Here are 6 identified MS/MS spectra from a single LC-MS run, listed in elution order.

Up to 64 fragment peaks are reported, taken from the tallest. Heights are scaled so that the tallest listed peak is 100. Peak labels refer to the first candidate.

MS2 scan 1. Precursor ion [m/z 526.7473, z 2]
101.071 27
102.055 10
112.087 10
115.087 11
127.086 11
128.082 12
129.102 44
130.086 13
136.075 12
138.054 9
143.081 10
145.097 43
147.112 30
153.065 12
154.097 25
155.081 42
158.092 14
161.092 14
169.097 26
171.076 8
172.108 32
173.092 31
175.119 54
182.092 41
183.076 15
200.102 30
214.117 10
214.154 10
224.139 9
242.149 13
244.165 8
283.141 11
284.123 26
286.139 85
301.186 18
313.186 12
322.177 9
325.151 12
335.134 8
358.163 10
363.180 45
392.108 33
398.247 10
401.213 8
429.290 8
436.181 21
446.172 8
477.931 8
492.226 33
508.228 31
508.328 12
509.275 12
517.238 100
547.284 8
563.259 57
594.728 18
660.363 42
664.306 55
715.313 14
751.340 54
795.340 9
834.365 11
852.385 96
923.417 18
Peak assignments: 175.12 = y1+ +R, 363.18 = y3+ +GM, 492.23 = y4+ +E, 563.26 = y5+ +A, 664.31 = y6+ +T, 751.34 = y7+ +S, 852.39 = y8+ +T, 923.42 = y9+ +A, 200.10 = b2+ +QA, 158.09 = y1-NH3+, 182.09 = b2-H2O+, 183.08 = b2-NH3+, 283.14 = b3-H2O+, 284.12 = b3-NH3+, 101.07 = a1+, 172.11 = a2+, 517.24 = p-H2O++, 145.10 = internal AT-CO, 155.08 = internal AT-H2O, 173.09 = internal AT, 102.06 = Imm-E, 112.09 = Imm-R-NH3
What it could be:
  QATSTAEGMR as its M+1 isotope 0.99
Chemical formula: C40H70N14O17S; Monoisotopic mass: 1050.4764 Da; Order not fixed by the main ion series: G8-M9

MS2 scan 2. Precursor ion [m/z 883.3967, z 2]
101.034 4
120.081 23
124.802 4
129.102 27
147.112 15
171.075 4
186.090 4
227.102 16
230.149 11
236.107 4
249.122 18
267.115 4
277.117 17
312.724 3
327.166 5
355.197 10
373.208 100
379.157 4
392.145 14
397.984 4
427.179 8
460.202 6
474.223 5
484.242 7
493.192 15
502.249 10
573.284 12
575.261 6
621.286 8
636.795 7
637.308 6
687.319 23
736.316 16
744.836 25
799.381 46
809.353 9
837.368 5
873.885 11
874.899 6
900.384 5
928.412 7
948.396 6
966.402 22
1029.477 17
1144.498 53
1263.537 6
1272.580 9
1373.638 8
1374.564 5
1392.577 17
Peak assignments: 147.11 = y1+ +K, 373.21 = y3+ +PE, 502.25 = y4+ +E, 573.28 = y5+ +A, 799.38 = y7+ +PE, 928.41 = y8+ +E, 1029.48 = y9+ +T, 1144.50 = y10+ +D, 1272.58 = y11+ +K, 636.80 = y11++, 1373.64 = y12+ +T, 687.32 = y12++, 744.84 = y13++ +D, 809.35 = y14++ +E, 277.12 = b2+ +FE, 392.15 = b3+ +D, 493.19 = b4+ +T, 621.29 = b5+ +K, 736.32 = b6+ +D, 837.37 = b7+ +T, 966.40 = b8+ +E, 1263.54 = b11+ +PEA, 1392.58 = b12+ +E, 129.10 = y1-H2O+, 355.20 = y3-H2O+, 484.24 = y4-H2O+, 948.40 = b8-H2O+, 1374.56 = b12-H2O+, 249.12 = a2+, 873.89 = p-H2O++, 227.10 = internal EP, 230.15 = internal TK, 427.18 = internal EPEA, 460.20 = internal DTKD, 120.08 = Imm-F
What it could be:
  FEDTKDTEPEAEPEK as its M+1 isotope 0.99
Chemical formula: C75H113N17O32; Monoisotopic mass: 1763.7738 Da; Order not fixed by the main ion series: P9-E10, P13-E14

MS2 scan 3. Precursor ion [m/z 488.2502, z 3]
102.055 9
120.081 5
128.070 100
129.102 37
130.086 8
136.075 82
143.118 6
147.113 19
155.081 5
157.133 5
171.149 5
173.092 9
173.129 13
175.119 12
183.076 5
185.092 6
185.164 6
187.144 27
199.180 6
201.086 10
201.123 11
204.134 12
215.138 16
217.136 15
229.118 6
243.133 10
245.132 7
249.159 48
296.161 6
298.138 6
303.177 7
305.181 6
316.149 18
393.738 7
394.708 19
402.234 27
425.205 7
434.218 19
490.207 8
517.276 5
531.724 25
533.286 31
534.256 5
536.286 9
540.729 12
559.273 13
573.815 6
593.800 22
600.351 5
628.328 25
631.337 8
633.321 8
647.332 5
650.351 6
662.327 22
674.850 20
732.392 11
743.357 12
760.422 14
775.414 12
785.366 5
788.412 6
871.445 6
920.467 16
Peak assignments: 147.11 = y1+ +K, 204.13 = y2+ +G, 305.18 = y3+ +T, 402.23 = y4+ +P, 628.33 = y6+ +PE, 743.36 = y7+ +D, 871.45 = y8+ +K, 536.29 = y10++ +SL, 593.80 = y11++ +D, 129.10 = y1-H2O+, 130.09 = y1-NH3+, 249.16 = a2+, 298.14 = internal IDS-H2O, 316.15 = internal IDS, 425.21 = internal PEPT, 102.06 = Imm-E, 136.08 = Imm-Y
What it could be:
  YIDSLKDPEPTGK 0.99
Chemical formula: C65H103N15O23; Monoisotopic mass: 1461.7351 Da; Order not fixed by the main ion series: Y1-I2, S4-L5, P8-E9

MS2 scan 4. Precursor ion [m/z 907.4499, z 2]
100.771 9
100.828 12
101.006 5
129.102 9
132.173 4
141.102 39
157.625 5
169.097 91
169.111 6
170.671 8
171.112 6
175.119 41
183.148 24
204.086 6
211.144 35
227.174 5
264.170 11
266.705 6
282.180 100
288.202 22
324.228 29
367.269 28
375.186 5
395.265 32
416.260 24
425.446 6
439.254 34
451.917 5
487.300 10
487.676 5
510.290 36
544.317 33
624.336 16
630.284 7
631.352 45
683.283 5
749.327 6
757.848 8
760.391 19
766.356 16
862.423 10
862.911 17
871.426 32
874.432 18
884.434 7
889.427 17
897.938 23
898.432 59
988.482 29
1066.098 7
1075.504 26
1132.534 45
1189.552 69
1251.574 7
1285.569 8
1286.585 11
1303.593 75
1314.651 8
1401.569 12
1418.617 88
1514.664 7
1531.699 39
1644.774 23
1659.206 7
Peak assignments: 175.12 = y1+ +R, 288.20 = y2+ +L, 416.26 = y3+ +Q, 487.30 = y4+ +A, 544.32 = y5+ +G, 631.35 = y6+ +S, 760.39 = y7+ +E, 874.43 = y8+ +N, 988.48 = y9+ +N, 1075.50 = y10+ +S, 1132.53 = y11+ +G, 1189.55 = y12+ +G, 1303.59 = y13+ +N, 1418.62 = y14+ +D, 1531.70 = y15+ +L, 766.36 = y15++, 1644.77 = y16+ +L, 871.43 = y17++ +P, 169.10 = b2+ +AP, 282.18 = b3+ +L, 395.27 = b4+ +L, 510.29 = b5+ +D, 624.34 = b6+ +N, 1285.57 = y13-H2O+, 1286.59 = y13-NH3+, 1514.66 = y15-NH3+, 757.85 = y15-NH3++, 862.42 = y17-H2O++, 862.91 = y17-NH3++, 264.17 = b3-H2O+, 1251.57 = b13-H2O+, 141.10 = a2+, 367.27 = a4+, 897.94 = p-H2O++, 898.43 = p-NH3++, 183.15 = internal PL-CO, 211.14 = internal PL, 227.17 = internal LL, 324.23 = internal PLL, 439.25 = internal PLLD
What it could be:
  APLLDNGGSNNESGAQLR as its M+1 isotope 0.99
Chemical formula: C73H121N25O29; Monoisotopic mass: 1811.8762 Da; Order not fixed by the main ion series: none

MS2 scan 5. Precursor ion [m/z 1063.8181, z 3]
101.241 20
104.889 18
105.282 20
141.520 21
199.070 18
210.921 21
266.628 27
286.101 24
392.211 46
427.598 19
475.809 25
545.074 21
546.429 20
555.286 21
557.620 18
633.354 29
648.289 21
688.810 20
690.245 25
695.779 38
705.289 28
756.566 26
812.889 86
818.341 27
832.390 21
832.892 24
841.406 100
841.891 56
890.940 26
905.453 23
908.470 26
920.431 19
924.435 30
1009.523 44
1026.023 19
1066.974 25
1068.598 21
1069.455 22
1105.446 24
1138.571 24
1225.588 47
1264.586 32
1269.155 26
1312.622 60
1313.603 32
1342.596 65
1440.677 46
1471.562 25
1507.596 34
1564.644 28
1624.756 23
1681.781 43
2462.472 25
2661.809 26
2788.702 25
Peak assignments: 392.21 = y4+, 633.35 = y6+ +QL, 908.47 = y8+ +FQ, 1009.52 = y9+ +T, 1138.57 = y10+ +E, 1225.59 = y11+ +S, 1312.62 = y12+ +S, 1440.68 = y14+ +GA, 1624.76 = y16+ +PS, 812.89 = y16++, 1681.78 = y17+ +G, 841.41 = y17++, 890.94 = y18++ +V, 690.25 = b6+, 818.34 = b7+ +K, 1105.45 = b10+ +ASE, 1507.60 = b14+, 1564.64 = b15+ +G, 832.39 = y17-H2O++, 832.89 = y17-NH3++, 286.10 = b3-H2O+, 695.78 = b13-H2O++
What it could be:
  SSEEQEKASESESVGPSGASSETFQQLSGTK as its M+1 isotope 0.99
Chemical formula: C129H206N36O58; Monoisotopic mass: 3187.4277 Da; Order not fixed by the main ion series: S1-E6, A8-E10, S11-S13, P16-S17, G18-A19, F24-Q25, Q26-L27, S28-K31

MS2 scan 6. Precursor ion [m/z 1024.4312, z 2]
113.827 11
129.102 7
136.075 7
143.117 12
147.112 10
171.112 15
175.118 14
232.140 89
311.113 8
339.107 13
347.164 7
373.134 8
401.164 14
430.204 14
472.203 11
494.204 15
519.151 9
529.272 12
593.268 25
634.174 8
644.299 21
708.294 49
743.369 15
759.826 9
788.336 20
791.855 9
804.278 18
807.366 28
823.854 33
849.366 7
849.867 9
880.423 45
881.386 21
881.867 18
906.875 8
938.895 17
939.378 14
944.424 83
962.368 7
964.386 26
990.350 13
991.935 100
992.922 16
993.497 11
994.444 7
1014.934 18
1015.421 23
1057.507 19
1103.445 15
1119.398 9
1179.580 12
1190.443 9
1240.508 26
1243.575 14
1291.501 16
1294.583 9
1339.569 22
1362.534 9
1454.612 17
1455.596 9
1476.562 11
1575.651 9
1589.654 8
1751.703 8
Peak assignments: 175.12 = y1+ +R, 232.14 = y2+ +G, 347.16 = y3+ +D, 494.20 = y4+ +M[+15.9949], 593.27 = y5+ +V, 708.29 = y6+ +D, 807.37 = y7+ +V, 944.42 = y8+ +H, 1057.51 = y9+ +I, 1243.58 = y10+ +W, 759.83 = y12++ +C[+57.0215]D, 1575.65 = y13+ +G, 788.34 = y13++, 823.85 = y14++ +A, 938.90 = y16++ +DD, 171.11 = b2+ +AV, 401.16 = b4+ +DD, 472.20 = b5+ +A, 804.28 = b8+ +GC[+57.0215]D, 990.35 = b9+ +W, 1103.45 = b10+ +I, 1240.51 = b11+ +H, 1339.57 = b12+ +V, 1454.61 = b13+ +D, 430.20 = y4-CH4SO+, 529.27 = y5-CH4SO+, 644.30 = y6-CH4SO+, 743.37 = y7-CH4SO+, 880.42 = y8-CH4SO+, 1179.58 = y10-CH4SO+, 791.86 = y14-CH4SO++, 143.12 = a2+, 962.37 = a9+, 991.94 = p-CH4SO++, 1014.93 = p-H2O++, 1015.42 = p-NH3++
What it could be:
  AVDDAGC[+57.0215]DWIHVDVM[+15.9949]DGR as its M+1 isotope 0.90
Chemical formula: C84H127N25O31S2; Monoisotopic mass: 2045.8571 Da; Order not fixed by the main ion series: A1-V2, C7-D8

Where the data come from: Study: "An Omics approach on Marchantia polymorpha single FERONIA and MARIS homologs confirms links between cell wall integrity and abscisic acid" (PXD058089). In terms of species, the sample is from Marchantia polymorpha. Conditions of this sample: run type: fraction series; material: thallus with rhizoids; pooled conditions: Tak-1, Tak-2, Mpfer-1, Mpmri-1; extract: strong cation exchange fractionation; fraction: SCX fraction 5. Digestion enzyme: trypsin. Mass spectrometer Q Exactive Plus, fragmentation HCD.